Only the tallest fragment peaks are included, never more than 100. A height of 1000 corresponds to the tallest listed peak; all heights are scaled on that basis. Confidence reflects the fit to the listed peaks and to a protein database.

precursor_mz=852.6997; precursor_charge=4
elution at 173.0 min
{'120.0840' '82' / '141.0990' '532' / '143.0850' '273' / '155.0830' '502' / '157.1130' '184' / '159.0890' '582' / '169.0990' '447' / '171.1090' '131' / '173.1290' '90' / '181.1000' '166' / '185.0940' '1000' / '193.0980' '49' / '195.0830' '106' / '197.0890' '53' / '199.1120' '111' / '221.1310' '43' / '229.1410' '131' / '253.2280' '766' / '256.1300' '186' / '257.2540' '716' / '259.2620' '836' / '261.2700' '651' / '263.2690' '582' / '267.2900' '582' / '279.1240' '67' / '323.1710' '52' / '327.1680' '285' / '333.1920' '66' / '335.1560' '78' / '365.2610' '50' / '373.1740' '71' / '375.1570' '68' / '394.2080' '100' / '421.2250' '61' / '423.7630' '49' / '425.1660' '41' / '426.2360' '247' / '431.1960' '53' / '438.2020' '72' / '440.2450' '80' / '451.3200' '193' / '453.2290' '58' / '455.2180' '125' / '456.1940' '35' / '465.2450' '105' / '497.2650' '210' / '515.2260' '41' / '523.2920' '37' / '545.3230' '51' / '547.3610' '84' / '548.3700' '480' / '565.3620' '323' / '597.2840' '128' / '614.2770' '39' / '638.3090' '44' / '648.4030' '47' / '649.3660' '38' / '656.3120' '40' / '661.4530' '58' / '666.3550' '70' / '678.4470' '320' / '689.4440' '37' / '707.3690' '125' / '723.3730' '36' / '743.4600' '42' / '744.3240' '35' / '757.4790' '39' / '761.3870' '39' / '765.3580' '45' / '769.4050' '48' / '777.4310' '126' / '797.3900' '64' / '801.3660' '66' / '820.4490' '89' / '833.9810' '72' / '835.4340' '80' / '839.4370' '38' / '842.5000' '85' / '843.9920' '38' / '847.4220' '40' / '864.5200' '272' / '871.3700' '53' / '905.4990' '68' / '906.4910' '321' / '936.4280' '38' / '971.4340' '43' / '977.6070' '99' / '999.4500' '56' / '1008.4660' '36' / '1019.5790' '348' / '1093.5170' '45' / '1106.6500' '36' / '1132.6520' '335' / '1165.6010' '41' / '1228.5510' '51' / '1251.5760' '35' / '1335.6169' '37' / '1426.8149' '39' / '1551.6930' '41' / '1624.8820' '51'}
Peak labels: 159.0890 = immonium W; 185.0940 = b2; 256.1300 = b3; 323.1710 = int APGP; 327.1680 = b4; 394.2080 = int PGPAA; 426.2360 = b5; 451.3200 = y1; 465.2450 = int PGPAAA; 497.2650 = b6; 545.3230 = y6-17^2+; 565.3620 = y2; 678.4470 = y3; 833.9810 = y13-17^2+; 842.5000 = y13^2+; 864.5200 = y4; 977.6070 = y5; 1106.6500 = y6
Potential peptides:
#1 (+42.01)-AAAAVAAGTGAPAGTESAEGAPGPAAALELWLNK(+304.21) (fairly high)
Chemical formula: C144[13C]7H240N38[15N]2O49 | Mass error: +0.1 ppm | Backbone bonds with an ion: 12 of 33 | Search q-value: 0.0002 | Species: Cricetulus griseus | Precursor neutral mass: 3406.770 Da | Residues the ladder does not order: A1-A2, A7-A21, P22-L28

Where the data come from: Source species: Cricetulus griseus. Experimental condition: run type: fraction series; strain: CHO-K1 GS; material: cells; extract: tryptic peptides, high pH reversed-phase fraction; fraction: fraction 3. Digestion: trypsin. The instrument used was timsTOF Pro.